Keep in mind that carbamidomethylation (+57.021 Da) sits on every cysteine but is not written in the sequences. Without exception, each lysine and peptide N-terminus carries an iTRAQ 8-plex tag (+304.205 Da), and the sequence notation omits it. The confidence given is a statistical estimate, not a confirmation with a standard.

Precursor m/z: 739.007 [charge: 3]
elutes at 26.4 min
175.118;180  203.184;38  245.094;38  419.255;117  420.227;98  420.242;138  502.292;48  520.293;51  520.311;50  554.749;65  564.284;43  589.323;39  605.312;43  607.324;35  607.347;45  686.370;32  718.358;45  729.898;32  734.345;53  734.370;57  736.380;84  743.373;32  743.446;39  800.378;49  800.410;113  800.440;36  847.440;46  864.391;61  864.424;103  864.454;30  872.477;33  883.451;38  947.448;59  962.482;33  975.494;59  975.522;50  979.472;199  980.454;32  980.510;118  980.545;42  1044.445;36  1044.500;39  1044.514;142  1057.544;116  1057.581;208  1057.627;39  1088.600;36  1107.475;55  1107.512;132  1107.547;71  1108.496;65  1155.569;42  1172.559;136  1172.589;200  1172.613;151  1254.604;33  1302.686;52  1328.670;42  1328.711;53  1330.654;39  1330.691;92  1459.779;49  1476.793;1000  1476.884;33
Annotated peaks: y1+ = 175.118, y4+ = 564.284, y7+ = 864.391, y9+ = 1108.496, y9++ = 554.749, b1+ = 419.255, b2+ = 520.311, b3+ = 607.324, b4+ = 736.380, b5+ = 864.424, b6+ = 979.472, b7+ = 1107.512, y7-CH4SO+ = 800.410, b2-H2O+ = 502.292, b3-H2O+ = 589.323, b4-H2O+ = 718.358
Sequence: NTSEQDQPM(+15.99)GGWEM(+15.99)IR
Conf.: secure
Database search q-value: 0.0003; Organism: Felis catus; Order not fixed by the main ion series: P8-M9, G10-W12, E13-I15

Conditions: The sample originates from Felis catus. The sample was digested using trypsin. Acquisition instrument: TripleTOF 5600.